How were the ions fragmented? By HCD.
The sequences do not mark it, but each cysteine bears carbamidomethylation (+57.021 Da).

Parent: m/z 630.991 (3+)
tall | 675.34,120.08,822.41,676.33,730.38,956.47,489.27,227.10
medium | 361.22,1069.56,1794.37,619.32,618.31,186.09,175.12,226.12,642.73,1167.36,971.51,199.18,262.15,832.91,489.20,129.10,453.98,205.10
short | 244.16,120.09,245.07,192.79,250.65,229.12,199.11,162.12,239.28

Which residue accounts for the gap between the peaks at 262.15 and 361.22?
The step is 99.07; valine (V) has residue mass 99.07 and matches it.

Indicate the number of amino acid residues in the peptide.
16 residues in total.

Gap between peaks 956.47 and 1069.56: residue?
They sit 113.09 apart, and that matches leucine or isoleucine (L/I) (residue mass 113.08).

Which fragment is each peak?
175.12 y1
262.15 y2
361.22 y3
489.27 y4
618.31 y5
675.34 y6
822.41 y7
730.38 b6
956.47 b8
1069.56 b9
199.11 int PQ(+0.98)-28
205.10 int FG
227.10 int PQ(+0.98)
245.07 int ED
120.08 imm. F

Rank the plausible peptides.
1) KLLEDMPQ(+0.98)IFGEQVSR (0.99)

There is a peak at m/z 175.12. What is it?
Ion y1 is the peak at m/z 175.12: the last residue (R), charge 1+.

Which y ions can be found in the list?
y1, y2, y3, y4, y5, y6 and y7.